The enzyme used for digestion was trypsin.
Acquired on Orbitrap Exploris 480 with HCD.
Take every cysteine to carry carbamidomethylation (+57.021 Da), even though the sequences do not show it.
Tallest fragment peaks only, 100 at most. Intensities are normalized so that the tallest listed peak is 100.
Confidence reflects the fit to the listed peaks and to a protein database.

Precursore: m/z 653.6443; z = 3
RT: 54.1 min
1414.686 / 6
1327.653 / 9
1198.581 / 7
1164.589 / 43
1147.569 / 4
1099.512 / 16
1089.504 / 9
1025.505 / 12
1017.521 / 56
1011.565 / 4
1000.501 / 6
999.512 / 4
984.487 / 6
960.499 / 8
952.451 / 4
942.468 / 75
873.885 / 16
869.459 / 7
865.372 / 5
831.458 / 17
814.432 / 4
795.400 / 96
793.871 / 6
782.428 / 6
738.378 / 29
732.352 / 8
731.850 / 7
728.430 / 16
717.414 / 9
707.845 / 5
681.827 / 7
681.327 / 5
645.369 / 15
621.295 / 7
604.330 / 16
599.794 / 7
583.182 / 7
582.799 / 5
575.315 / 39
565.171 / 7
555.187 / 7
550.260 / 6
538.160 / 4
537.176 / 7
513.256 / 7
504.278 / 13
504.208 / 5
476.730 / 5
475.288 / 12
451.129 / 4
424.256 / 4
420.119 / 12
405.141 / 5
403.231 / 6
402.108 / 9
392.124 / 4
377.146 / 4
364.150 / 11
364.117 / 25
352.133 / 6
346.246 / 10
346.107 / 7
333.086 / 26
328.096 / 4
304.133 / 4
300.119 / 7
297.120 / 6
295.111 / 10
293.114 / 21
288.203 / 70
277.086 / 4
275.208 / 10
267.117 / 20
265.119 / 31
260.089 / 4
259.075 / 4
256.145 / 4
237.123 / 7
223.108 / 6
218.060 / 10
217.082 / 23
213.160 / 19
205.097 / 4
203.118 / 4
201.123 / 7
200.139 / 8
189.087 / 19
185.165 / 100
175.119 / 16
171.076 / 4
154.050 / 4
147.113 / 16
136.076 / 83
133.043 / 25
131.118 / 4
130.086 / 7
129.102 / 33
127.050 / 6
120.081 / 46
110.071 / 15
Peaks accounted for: 120.08: Imm-F, 129.10: y1-H2O, 130.09: y1-NH3, 133.04: Imm-C(cam), 136.08: Imm-Y, 147.11: y1, 185.17: a2, 213.16: b2, 260.09: int. GDS, 275.21: y2, 333.09: int. CGD, 346.25: y3, 420.12: int. CGDS, 475.29: y4, 582.80: y10(2+), 604.33: y5, 707.85: y12(2+), 717.41: y6, 793.87: y14(2+), 814.43: y7-NH3, 831.46: y7, 865.37: y15-NH3(2+), 873.89: y15(2+), 960.50: y8, 999.51: y9-H2O, 1000.50: y9-NH3, 1017.52: y9, 1147.57: y10-NH3, 1164.59: y10, 1327.65: y11, 1414.69: y12
Candidate peptides:
1) VICGDSYFGENLEEAKK: almost certain
Mods: only the fixed ones | Molecular formula: C85H131N21O30S | Calculated monoisotopic mass: 1957.9091 Da | Precursor mass error: +1.0 ppm | Bond coverage: 14 of 16 | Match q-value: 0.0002 | Cleavage: one end was not made by the enzyme